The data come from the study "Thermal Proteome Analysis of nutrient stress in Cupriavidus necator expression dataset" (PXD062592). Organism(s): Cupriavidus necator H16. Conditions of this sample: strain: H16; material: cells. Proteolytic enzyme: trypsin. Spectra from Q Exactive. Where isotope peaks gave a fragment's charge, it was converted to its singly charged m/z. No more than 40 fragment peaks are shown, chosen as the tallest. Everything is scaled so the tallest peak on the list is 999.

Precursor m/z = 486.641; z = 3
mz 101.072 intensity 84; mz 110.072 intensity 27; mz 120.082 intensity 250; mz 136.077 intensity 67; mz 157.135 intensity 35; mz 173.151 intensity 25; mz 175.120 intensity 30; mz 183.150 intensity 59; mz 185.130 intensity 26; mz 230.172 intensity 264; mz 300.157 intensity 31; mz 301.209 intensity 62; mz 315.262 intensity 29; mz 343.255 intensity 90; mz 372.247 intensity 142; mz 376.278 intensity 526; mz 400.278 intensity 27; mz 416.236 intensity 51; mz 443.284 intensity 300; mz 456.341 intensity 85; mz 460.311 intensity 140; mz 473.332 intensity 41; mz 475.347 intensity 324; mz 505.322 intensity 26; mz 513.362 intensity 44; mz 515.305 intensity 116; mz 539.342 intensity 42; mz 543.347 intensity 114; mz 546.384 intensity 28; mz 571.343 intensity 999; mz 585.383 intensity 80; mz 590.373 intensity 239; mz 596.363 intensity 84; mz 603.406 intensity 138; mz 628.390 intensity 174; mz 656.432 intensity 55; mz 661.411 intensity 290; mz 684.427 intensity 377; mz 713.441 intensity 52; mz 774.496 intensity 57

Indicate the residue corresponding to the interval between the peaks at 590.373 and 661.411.
Peak-to-peak difference 71.038; matches alanine (A), residue mass 71.037.

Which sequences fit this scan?
1. [TMT6plex]-AAAQILADVK[TMT6plex] (firm, 99%)

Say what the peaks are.
101.072 is Q immonium, 157.135 is internal-LA-CO, 185.130 is internal-LA, 230.172 is cleaved tag, 300.157 is internal-LAD, 301.209 is b1, 372.247 is b2, 376.278 is y1, 443.284 is b3, 475.347 is y2, 543.347 is a4, 571.343 is b4, 590.373 is y3, 656.432 is a5, 661.411 is y4, 684.427 is b5, 774.496 is y5